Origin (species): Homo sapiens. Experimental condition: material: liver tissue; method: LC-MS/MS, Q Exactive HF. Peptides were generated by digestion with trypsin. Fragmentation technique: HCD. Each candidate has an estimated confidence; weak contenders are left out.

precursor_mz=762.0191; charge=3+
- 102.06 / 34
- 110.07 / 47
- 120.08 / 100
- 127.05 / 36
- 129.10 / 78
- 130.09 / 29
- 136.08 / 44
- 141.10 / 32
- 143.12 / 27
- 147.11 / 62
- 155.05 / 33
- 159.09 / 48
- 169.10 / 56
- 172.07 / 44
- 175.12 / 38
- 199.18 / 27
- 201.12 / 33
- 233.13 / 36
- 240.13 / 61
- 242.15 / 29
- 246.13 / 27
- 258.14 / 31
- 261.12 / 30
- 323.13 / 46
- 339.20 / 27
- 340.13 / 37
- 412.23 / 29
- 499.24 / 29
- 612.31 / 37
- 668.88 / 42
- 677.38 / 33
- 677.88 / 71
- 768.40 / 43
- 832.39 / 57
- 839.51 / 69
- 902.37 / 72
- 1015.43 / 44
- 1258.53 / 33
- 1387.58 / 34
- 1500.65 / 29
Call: GNPAAVC(+57.02)LLENELDEDMHQK isolated at M+1
Confidence: 0.90
PTMs: carbamidomethylation on C7
Chemical formula: C94H151N27O35S2
Share of listed intensity explained: 47%
Protein: Phenazine biosynthesis-like domain-containing protein (PBLD, P30039)
Location: 18-37
Taxon: Homo sapiens
Observed mass: 2283.035 Da (M+1 peak)
Order taken from the database: G1-N2, P3-L8, N11-E12, D14-M17, H18-Q19
Fragment matches:
- 102.06 / 34 [E immonium]
- 110.07 / 47 [H immonium]
- 120.08 / 100 [?]
- 127.05 / 36 [?]
- 129.10 / 78 [y1-18]
- 130.09 / 29 [y1-17]
- 136.08 / 44 [?]
- 141.10 / 32 [?]
- 143.12 / 27 [?]
- 147.11 / 62 [y1]
- 155.05 / 33 [b2-17]
- 159.09 / 48 [?]
- 169.10 / 56 [?]
- 172.07 / 44 [b2]
- 175.12 / 38 [?]
- 199.18 / 27 [?]
- 201.12 / 33 [?]
- 233.13 / 36 [?]
- 240.13 / 61 [int. PAA]
- 242.15 / 29 [int. AAV]
- 246.13 / 27 [?]
- 258.14 / 31 [y2-17]
- 261.12 / 30 [?]
- 323.13 / 46 [b4-17]
- 339.20 / 27 [int. PAAV]
- 340.13 / 37 [?]
- 412.23 / 29 [y3]
- 499.24 / 29 [?]
- 612.31 / 37 [int. PAAVC(+57.02)L]
- 668.88 / 42 [?]
- 677.38 / 33 [?]
- 677.88 / 71 [?]
- 768.40 / 43 [?]
- 832.39 / 57 [?]
- 839.51 / 69 [?]
- 902.37 / 72 [y7]
- 1015.43 / 44 [y8]
- 1258.53 / 33 [y10]
- 1387.58 / 34 [y11]
- 1500.65 / 29 [y12]